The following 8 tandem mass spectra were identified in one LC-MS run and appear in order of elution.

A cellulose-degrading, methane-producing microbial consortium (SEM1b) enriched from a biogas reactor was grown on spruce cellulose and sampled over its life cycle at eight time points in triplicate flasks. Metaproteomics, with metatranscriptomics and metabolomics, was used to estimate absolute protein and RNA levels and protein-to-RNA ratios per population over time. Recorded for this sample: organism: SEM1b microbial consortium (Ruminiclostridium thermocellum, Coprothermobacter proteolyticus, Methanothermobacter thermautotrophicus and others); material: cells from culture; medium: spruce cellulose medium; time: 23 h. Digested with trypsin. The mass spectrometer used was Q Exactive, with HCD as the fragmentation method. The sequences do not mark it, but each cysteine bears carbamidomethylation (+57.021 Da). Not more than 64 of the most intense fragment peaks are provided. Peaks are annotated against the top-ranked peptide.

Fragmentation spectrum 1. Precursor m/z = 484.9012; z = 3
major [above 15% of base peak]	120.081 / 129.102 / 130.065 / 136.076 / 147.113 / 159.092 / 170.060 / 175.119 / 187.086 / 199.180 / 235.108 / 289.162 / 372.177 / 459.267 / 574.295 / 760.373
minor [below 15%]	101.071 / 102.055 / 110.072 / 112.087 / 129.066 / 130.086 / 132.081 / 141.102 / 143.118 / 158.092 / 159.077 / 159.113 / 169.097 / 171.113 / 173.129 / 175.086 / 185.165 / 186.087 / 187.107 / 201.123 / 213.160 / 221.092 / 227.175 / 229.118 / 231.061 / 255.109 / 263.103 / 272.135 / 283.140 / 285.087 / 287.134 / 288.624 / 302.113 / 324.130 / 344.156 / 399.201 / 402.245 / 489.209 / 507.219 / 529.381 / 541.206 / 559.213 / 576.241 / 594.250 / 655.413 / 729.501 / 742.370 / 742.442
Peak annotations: y1 = 175.119, y2 = 289.162, y3 = 402.245, y4 = 459.267, y5 = 574.295, y6 = 760.373, b2 = 221.092, b5 = 507.219, b6 = 594.250, y1-NH3 = 158.092, y2-NH3 = 272.135, y6-H2O = 742.370, y6-NH3^2 = 372.177, b5-H2O = 489.209, b6-H2O = 576.241, internal GI-CO = 143.118, internal GT = 159.077, internal SV-CO = 159.113, internal SV-H2O = 169.097, internal GI = 171.113, internal GQ = 186.087, internal SV = 187.107, internal TGQ = 287.134, internal WD = 302.113, internal GTGQ = 344.156, imm. Q = 101.071, imm. R-NH3 = 112.087, imm. Y = 136.076, imm. W = 159.092
Peptide candidates: {"YGTGQSVWDGINR": "firm, 99%"}
PTMs: none
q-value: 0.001
Neutral mass: 1451.682 Da

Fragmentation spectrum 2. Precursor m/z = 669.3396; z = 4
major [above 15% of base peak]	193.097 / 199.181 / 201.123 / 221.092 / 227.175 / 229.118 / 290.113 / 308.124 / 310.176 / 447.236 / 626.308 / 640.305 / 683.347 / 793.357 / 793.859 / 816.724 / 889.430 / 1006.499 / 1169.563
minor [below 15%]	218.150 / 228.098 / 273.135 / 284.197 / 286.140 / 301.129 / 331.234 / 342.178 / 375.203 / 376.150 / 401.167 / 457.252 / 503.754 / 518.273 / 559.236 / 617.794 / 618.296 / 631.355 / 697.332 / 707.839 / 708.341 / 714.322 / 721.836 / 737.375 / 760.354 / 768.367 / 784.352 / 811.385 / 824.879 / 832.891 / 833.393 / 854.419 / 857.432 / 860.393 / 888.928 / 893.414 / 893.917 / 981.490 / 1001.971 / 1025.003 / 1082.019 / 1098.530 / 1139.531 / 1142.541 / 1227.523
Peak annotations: y2 = 310.176, y3 = 447.236, y4 = 518.273, y5 = 631.355, y8 = 1006.499, y8^2 = 503.754, y9 = 1169.563, y13^2 = 824.879, y14^2 = 888.928, y18^2 = 1082.019, y19^2 = 1139.531, y21^3 = 816.724, y22^3 = 854.419, b2 = 227.175, b3 = 284.197, a2 = 199.181, internal GLD = 286.140, internal PYD = 376.150, internal GLDD = 401.167, internal PYDLAH = 697.332
Peptide candidates: {"ILGLDDSALKNNNHYPYDLAHYK": "firm, 99%"}
PTMs: none
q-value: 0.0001
Protein's organism: Acetivibrio thermocellus
Neutral mass: 2673.329 Da

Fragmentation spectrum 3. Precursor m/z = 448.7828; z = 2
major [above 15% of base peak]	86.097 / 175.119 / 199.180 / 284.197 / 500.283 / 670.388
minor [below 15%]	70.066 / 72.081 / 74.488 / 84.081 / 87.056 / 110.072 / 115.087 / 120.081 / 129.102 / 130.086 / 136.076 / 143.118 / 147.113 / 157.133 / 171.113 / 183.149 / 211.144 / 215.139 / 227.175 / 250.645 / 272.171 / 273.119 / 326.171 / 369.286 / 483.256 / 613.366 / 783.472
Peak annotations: y1 = 175.119, y4 = 500.283, y4^2 = 250.645, y5 = 613.366, y6 = 670.388, y7 = 783.472, b2 = 227.175, b3 = 284.197, y2-NH3 = 273.119, y4-NH3 = 483.256, a2 = 199.180, internal IG-CO = 143.118, internal IG = 171.113, internal LP-CO = 183.149, internal LP = 211.144, internal PLD = 326.171, imm. P = 70.066, imm. L/I = 86.097
Peptide candidates: {"LIGLPLDR": "firm, 99%"}
PTMs: none
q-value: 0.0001
Protein's organism: Tepidanaerobacter acetatoxydans
Neutral mass: 895.551 Da

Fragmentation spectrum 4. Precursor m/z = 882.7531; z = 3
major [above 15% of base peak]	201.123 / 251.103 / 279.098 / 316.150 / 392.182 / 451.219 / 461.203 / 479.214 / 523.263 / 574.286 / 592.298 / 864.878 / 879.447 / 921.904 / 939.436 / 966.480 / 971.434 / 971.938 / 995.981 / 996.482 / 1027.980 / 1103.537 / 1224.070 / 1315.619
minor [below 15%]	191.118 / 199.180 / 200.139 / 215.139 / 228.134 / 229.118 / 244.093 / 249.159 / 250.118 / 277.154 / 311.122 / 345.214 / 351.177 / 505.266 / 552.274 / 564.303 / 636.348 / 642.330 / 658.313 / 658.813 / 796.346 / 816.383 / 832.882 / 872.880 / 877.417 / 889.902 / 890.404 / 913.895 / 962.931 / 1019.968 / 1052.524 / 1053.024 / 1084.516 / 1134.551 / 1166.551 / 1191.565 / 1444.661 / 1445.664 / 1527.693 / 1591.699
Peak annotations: y4 = 523.263, y5 = 636.348, y7 = 879.447, y8 = 966.480, y9 = 1103.537, y9^2 = 552.274, y11 = 1315.619, y11^2 = 658.313, y12 = 1444.661, y13 = 1591.699, y13^2 = 796.346, y14^2 = 864.878, y15^2 = 921.904, y16^2 = 971.434, y17^2 = 1027.980, y18^2 = 1084.516, b2 = 201.123, b3 = 316.150, b4 = 479.214, b5 = 592.298, y13-CH4SO = 1527.693, y14-CH4SO^2 = 832.882, y15-CH4SO^2 = 889.902, y16-CH4SO^2 = 939.436, y16-NH3^2 = 962.931, y17-CH4SO^2 = 995.981, y18-CH4SO^2 = 1052.524, b4-H2O = 461.203, b5-H2O = 574.286, a4 = 451.219, a5 = 564.303, internal ID = 229.118, internal YL-CO = 249.159, internal DY-CO = 251.103, internal YL = 277.154, internal DY = 279.098, internal VNH = 351.177, internal IDY = 392.182, internal IDYL = 505.266, y11^2 iso1 = 658.813, y15-CH4SO^2 iso1 = 890.404, y16^2 iso1 = 971.938, y17-CH4SO^2 iso1 = 996.482, y18-CH4SO^2 iso1 = 1053.024, y12 iso1 = 1445.664
Peptide candidates: {"SIDYLIVNHM[Oxidation]EPDHSGWISNFR": "firm, 99%"}
PTMs: oxidation on M10
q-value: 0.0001
Protein's organism: Thermoclostridium stercorarium
Neutral mass: 2645.237 Da

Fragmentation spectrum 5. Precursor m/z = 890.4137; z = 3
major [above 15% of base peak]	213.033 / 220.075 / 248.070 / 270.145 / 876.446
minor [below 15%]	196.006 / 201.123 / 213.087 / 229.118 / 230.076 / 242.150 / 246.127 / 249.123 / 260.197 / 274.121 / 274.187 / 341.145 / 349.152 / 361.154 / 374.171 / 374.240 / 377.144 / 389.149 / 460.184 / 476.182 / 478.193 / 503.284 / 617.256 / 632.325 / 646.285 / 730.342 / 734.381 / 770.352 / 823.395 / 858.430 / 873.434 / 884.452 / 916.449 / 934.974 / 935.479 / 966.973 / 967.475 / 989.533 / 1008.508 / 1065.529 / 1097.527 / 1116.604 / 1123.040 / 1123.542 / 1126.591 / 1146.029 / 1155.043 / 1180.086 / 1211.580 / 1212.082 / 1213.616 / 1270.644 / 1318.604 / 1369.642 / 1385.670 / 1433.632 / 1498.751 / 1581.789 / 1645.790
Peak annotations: y2 = 260.197, y3 = 374.240, y4 = 503.284, y5 = 632.325, y7 = 876.446, y8 = 989.533, y9 = 1126.591, y10 = 1213.616, y11 = 1270.644, y12 = 1385.670, y13 = 1498.751, y14 = 1645.790, y14^2 = 823.395, y16^2 = 916.449, y17^2 = 966.973, y20^2 = 1097.527, y21^2 = 1155.043, y22^2 = 1211.580, b2 = 248.070, b3 = 361.154, b4 = 476.182, y7-H2O = 858.430, y14-CH4SO = 1581.789, y16-CH4SO^2 = 884.452, y17-CH4SO^2 = 934.974, y20-CH4SO^2 = 1065.529, y21-CH4SO^2 = 1123.040, y21-H2O^2 = 1146.029, a2 = 220.075, internal ID-CO = 201.123, internal ID = 229.118, internal DGG = 230.076, internal CI-CO = 246.127, internal FT = 249.123, internal CI = 274.121, internal PFE = 374.171, internal DGGF = 377.144, internal CID = 389.149, internal PFEEN = 617.256, internal PFEENI = 730.342, y17-CH4SO^2 iso1 = 935.479, y17^2 iso1 = 967.475, y21-CH4SO^2 iso1 = 1123.542, y22^2 iso1 = 1212.082
Peptide candidates: {"SCIDGGFTSVM[Oxidation]IDGSHLPFEENIK": "firm, 99%"}
PTMs: oxidation on M11
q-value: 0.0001
Protein's organism: Acetivibrio thermocellus
Neutral mass: 2668.219 Da

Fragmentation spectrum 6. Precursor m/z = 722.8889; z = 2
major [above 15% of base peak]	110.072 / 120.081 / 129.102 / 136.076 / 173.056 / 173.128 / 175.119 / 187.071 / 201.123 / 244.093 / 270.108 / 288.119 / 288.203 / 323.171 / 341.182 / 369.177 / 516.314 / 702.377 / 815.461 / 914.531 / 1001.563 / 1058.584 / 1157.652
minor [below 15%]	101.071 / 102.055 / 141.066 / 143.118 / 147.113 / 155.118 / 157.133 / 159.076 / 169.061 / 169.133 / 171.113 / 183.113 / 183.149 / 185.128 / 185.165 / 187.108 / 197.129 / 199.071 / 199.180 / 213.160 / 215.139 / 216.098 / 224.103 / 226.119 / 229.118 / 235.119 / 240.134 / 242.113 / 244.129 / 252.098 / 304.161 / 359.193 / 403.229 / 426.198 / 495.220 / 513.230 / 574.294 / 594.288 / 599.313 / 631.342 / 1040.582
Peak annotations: y1 = 175.119, y2 = 304.161, y3 = 403.229, y4 = 516.314, y5 = 631.342, y6 = 702.377, y7 = 815.461, y8 = 914.531, y9 = 1001.563, y10 = 1058.584, y11 = 1157.652, b2 = 187.071, b3 = 288.119, y10-H2O = 1040.582, b2-H2O = 169.061, b3-H2O = 270.108, b4-H2O = 369.177, b5-H2O = 426.198, b6-H2O = 513.230, a1 = 102.055, a2 = 159.076, internal IA-CO = 157.133, internal TV-CO = 173.128, internal TV-H2O = 183.113, internal IA = 185.128, internal VI-CO = 185.165, internal SV = 187.108, internal TV = 201.123, internal VI = 213.160, internal VGS-H2O = 226.119, internal DL = 229.118, internal VGS = 244.129
Peptide candidates: {"EGTVGSVIADLVER": "firm, 99%"}
PTMs: none
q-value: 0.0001
Protein's organism: Methanothermobacter thermautotrophicus
Neutral mass: 1443.763 Da

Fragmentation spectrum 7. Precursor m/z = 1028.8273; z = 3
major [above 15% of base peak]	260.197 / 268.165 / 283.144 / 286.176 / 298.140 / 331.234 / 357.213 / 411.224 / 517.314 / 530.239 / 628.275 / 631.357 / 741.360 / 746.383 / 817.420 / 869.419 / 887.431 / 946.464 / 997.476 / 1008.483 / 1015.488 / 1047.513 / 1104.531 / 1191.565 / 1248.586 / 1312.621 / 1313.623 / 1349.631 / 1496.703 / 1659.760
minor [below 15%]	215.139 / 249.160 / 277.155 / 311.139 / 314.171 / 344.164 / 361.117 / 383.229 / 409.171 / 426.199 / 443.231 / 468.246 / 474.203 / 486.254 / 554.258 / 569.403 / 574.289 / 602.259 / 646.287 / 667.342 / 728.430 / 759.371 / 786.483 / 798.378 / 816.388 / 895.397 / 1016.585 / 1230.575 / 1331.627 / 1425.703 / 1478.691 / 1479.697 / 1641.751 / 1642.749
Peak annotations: y2 = 260.197, y3 = 331.234, y4 = 517.314, y5 = 631.357, y6 = 746.383, y7 = 817.420, y8 = 946.464, y9 = 1047.513, y10 = 1104.531, y11 = 1191.565, y12 = 1248.586, y13 = 1349.631, y14 = 1496.703, y15 = 1659.760, b13 = 1312.621, b14 = 1425.703, y12-H2O = 1230.575, y13-H2O = 1331.627, y14-H2O = 1478.691, y15-H2O = 1641.751, y15-NH3 = 1642.749, internal IY-CO = 249.160, internal IY = 277.155, internal YF-CO = 283.144, internal YF = 311.139, internal IAE = 314.171, internal AEC = 361.117, internal IAEC = 474.203, b13 iso1 = 1313.623, y14-H2O iso1 = 1479.697
Peptide candidates: {"GVIAECLGAQPSEIYFTGSGTEADNWAIK": "firm, 99%"}
PTMs: only the fixed ones
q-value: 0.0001
Protein's organism: Thermoclostridium stercorarium
Neutral mass: 3083.460 Da

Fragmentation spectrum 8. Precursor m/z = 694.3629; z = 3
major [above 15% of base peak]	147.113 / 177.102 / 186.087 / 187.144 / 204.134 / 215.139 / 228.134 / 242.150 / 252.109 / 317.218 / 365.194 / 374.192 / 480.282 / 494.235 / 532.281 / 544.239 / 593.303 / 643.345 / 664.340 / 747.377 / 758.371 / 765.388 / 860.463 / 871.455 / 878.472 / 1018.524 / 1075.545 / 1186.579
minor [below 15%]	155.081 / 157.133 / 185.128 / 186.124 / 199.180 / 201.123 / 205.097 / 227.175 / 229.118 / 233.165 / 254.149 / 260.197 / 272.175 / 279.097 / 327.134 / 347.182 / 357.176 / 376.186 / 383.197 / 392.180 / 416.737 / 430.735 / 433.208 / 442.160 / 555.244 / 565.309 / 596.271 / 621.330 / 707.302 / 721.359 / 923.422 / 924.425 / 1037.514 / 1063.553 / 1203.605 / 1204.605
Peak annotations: y1 = 147.113, y2 = 204.134, y3 = 317.218, y4 = 480.282, y5 = 643.345, y6 = 758.371, y7 = 871.455, y8 = 1018.524, y9 = 1075.545, y10 = 1203.605, b2 = 252.109, b3 = 365.194, b4 = 494.235, b5 = 593.303, b6 = 664.340, b7 = 765.388, b7^2 = 383.197, b8 = 878.472, b10 = 1063.553, b10^2 = 532.281, y2-H2O = 186.124, y10-NH3 = 1186.579, b3-H2O = 347.182, b7-H2O = 747.377, b7-H2O^2 = 374.192, b8-H2O = 860.463, b8-H2O^2 = 430.735, a5 = 565.309, internal GF-CO = 177.102, internal QG = 186.087, internal TL-CO = 187.144, internal EV-CO = 201.123, internal GF = 205.097, internal TL = 215.139, internal NL = 228.134, internal EV = 229.118, internal LQ = 242.150, internal DY = 279.097, internal YY = 327.134, internal NLE = 357.176, internal FLD = 376.186, internal LDY = 392.180, internal GFLD = 433.208, internal DYY = 442.160, internal LDYY = 555.244, y10 iso1 = 1204.605
Peptide candidates: {"HNLEVATLQGFLDYYLGK": "firm, 99%"}
PTMs: none
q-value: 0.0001
Protein's organism: Acetivibrio thermocellus
Neutral mass: 2080.067 Da